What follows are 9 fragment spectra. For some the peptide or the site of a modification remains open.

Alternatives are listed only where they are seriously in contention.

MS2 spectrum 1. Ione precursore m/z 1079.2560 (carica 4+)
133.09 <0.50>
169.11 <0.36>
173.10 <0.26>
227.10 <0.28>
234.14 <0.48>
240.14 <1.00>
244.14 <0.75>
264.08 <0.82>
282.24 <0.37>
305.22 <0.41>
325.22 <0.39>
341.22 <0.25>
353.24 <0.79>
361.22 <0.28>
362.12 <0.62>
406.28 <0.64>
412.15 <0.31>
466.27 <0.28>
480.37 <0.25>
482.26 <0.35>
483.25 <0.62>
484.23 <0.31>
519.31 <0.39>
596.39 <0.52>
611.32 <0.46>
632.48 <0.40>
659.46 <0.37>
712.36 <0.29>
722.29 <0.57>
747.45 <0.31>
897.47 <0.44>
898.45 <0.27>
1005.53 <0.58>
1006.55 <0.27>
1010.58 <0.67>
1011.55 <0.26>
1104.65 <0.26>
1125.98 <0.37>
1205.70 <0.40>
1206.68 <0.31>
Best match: no peptide assigned

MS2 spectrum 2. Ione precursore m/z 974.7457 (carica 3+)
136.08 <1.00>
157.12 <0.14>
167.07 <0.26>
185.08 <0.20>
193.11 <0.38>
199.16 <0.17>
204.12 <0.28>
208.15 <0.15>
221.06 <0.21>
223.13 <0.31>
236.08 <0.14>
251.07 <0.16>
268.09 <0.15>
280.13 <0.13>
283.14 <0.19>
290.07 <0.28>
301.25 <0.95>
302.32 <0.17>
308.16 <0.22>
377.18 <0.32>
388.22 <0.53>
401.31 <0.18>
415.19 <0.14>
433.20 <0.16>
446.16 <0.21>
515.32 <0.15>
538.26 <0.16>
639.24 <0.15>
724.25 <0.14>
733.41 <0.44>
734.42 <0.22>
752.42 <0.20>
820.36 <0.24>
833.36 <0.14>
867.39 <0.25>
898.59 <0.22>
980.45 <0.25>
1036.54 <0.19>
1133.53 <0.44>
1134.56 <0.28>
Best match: no peptide assigned

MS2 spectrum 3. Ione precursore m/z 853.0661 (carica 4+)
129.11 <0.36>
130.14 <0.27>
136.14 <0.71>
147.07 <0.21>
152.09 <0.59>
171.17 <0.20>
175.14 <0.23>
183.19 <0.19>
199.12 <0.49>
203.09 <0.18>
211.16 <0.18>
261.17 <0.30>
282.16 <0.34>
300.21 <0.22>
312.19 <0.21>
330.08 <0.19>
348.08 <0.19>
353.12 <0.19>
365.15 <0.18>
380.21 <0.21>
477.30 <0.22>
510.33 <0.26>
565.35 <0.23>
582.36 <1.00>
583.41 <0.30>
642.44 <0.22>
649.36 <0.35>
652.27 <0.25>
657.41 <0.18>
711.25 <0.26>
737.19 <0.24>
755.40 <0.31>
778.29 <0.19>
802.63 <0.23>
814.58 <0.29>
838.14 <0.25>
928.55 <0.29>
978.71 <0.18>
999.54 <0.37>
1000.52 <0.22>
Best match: no peptide assigned

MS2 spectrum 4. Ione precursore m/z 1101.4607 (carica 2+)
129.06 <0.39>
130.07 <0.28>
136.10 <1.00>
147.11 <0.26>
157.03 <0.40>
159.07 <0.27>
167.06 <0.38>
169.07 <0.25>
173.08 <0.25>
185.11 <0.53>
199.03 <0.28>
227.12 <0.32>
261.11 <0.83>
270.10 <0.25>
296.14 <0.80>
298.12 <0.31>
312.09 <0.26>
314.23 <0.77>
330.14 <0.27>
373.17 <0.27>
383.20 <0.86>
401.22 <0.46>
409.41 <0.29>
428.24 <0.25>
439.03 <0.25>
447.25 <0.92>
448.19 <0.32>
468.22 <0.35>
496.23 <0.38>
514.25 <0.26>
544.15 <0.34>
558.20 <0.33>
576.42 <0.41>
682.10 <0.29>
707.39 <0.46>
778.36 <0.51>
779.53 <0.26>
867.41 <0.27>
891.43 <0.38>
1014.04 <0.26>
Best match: SPESLSS(ph)PAMEDLAMEWGGK (80%) or SPESLS(ph)SPAMEDLAMEWGGK (15%)
The site of the modification is ambiguous.
Labelled peaks, assuming the first:
* 447.25 = y4
* 383.20 = b4-18
* 261.11 = y3
* 296.14 = b3-18
* 314.23 = b3
* 185.11 = b2
* 778.36 = y7
* 401.22 = b4
* 707.39 = y6
* 576.42 = y5
* 157.03 = a2
* 129.06 = y1-18
* 167.06 = b2-18
* 891.43 = y8
* 496.23 = b5-18
* 448.19 = y4 isotope
* 159.07 = immonium W
* 373.17 = a4
* 779.53 = y7 isotope
* 147.11 = y1
* 514.25 = b5

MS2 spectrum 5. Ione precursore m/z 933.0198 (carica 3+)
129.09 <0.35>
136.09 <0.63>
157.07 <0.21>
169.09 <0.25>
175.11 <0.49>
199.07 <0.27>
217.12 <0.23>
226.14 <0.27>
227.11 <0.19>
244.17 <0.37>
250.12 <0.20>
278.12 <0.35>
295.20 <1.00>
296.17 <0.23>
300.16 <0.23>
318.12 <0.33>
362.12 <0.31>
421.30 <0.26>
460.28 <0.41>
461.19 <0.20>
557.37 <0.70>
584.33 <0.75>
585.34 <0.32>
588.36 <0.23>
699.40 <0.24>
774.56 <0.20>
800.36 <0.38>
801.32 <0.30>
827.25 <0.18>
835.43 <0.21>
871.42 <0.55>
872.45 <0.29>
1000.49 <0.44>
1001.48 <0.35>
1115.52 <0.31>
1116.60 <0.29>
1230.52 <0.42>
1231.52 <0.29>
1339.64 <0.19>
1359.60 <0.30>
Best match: unknown

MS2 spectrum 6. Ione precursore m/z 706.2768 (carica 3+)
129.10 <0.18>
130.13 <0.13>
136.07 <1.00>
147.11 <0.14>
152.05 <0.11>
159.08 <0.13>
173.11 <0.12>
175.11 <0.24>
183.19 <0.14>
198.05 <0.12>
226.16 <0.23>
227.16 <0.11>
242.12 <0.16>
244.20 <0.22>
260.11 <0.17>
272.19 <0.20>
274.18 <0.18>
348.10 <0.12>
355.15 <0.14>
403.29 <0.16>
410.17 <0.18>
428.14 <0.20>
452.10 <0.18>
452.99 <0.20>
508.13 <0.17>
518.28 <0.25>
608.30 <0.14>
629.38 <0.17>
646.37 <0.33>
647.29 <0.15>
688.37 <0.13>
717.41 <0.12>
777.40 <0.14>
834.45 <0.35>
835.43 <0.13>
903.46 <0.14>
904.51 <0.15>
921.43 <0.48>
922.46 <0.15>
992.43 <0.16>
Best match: SATLSS(ph)TES(ph)TASGMQDEVR (15%) or SATLSST(ph)ES(ph)TASGMQDEVR (10%) or SATLS(ph)STES(ph)TASGMQDEVR (10%) or SAT(ph)LSS(ph)TESTASGMQDEVR (5%)
The site of the modification is ambiguous.
Labelled peaks, assuming the first:
* 921.43 = y8
* 834.45 = y7
* 646.37 = y5
* 518.28 = y4
* 175.11 = y1
* 274.18 = y2
* 260.11 = b3
* 992.43 = y9
* 403.29 = y3
* 242.12 = b3-18
* 647.29 = y5 isotope
* 903.46 = y8-18
* 355.15 = b4-18
* 777.40 = y6
* 159.08 = b2
* 835.43 = y7 isotope

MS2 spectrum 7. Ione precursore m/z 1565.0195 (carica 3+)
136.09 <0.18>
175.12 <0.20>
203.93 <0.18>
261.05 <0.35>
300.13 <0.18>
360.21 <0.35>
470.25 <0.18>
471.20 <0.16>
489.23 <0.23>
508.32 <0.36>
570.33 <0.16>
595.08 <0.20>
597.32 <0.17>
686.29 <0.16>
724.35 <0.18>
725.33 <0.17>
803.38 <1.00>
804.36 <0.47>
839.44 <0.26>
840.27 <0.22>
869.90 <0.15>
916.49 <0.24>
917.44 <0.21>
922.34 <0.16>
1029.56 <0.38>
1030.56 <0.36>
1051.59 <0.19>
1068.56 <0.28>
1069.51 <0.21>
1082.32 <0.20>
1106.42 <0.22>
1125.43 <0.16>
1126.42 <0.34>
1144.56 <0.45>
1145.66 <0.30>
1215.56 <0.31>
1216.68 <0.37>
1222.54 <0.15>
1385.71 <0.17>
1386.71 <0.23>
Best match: not identified

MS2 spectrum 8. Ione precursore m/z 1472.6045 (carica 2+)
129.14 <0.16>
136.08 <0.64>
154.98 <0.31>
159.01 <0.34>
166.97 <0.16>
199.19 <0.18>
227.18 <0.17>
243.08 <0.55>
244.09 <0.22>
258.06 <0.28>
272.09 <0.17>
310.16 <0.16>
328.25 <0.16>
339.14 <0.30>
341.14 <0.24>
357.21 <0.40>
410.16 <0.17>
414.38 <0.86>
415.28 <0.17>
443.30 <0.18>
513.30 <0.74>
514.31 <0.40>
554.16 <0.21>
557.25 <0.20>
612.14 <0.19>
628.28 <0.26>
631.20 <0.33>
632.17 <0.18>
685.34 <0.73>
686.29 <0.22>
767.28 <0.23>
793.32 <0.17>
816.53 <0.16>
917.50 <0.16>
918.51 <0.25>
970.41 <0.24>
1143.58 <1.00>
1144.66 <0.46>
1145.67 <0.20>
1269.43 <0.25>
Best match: unidentified

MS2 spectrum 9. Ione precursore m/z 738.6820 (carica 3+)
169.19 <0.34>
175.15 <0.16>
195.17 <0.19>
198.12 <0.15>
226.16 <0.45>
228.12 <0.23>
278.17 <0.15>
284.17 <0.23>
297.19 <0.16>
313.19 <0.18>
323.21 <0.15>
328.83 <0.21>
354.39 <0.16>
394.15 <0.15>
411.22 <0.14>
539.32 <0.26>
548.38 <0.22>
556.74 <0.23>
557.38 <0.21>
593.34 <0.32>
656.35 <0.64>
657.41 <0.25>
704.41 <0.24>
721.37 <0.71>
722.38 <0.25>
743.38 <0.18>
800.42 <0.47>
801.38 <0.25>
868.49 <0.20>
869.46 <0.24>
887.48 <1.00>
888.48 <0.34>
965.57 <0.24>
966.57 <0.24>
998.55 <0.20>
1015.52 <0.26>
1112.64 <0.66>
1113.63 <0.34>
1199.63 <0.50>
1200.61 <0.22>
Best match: LS(ph)PQGQQPVSPQSGSPQQQR (98%)
Modifications: phosphorylation on S2
Labelled peaks:
* 887.48 = y8
* 721.37 = b7-98
* 1112.64 = y10
* 656.35 = y5
* 1199.63 = y11 or b11
* 800.42 = y7
* 888.48 = y8 isotope
* 1113.63 = y10 isotope
* 593.34 = b6-98
* 1015.52 = y9 or b9
* 657.41 = y5 isotope
* 722.38 = b7-98 isotope
* 869.46 = y8-18
* 556.74 = y10^2+
* 328.83 = y5^2+
* 998.55 = y9-17 or b9-17
* 743.38 = y6
* 175.15 = y1

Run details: Sample origin: Mus musculus. For these measurements the instrument was Orbitrap Fusion Lumos. Fragment m/z values are accurate only to about 0.5.